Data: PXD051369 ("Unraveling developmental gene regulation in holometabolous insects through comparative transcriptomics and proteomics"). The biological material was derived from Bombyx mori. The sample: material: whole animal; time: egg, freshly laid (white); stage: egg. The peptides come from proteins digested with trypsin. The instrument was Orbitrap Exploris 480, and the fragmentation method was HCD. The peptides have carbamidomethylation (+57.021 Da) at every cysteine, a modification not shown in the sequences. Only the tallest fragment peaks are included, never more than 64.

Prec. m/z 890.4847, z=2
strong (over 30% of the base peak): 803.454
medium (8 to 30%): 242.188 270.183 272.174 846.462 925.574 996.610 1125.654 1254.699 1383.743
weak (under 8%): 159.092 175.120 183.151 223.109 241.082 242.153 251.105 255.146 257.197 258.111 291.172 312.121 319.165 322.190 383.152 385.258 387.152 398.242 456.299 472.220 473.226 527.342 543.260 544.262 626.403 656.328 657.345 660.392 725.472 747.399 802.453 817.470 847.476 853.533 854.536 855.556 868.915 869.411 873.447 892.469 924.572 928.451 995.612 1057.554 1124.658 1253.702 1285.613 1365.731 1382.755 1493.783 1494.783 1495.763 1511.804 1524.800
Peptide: K[Formyl]IQEEEAAQVVAALPR
Probability: 0.90
Alternatives: none
PTMs: formylation on K1 | Molecular formula: C77H130N22O26 | Calculated mass: 1778.9527 Da | Error: +1.2 ppm | Matched intensity: 59% | Backbone bonds with an ion: 14 of 15 | Species: Bombyx mori | Neutral mass: 1778.955 Da | Order not shown by the fragments: K1-I2
Peak labels:
y15-H2O++: 803.45
a2: 242.19
y2: 272.17
b2: 270.18
y9 M+1: 925.57
y9: 924.57
y1: 175.12
y5: 527.34
y6: 626.40
y10: 995.61
y8: 853.53
y11: 1124.66
y3: 385.26
y7: 725.47
b3: 398.24
y12: 1253.70
y4: 456.30
y14-NH3++: 747.40
internal QEE: 387.15
y13: 1382.76
y14-NH3: 1493.78
y13-NH3: 1365.73
y2-NH3: 255.15
internal VAA: 242.15
b5: 656.33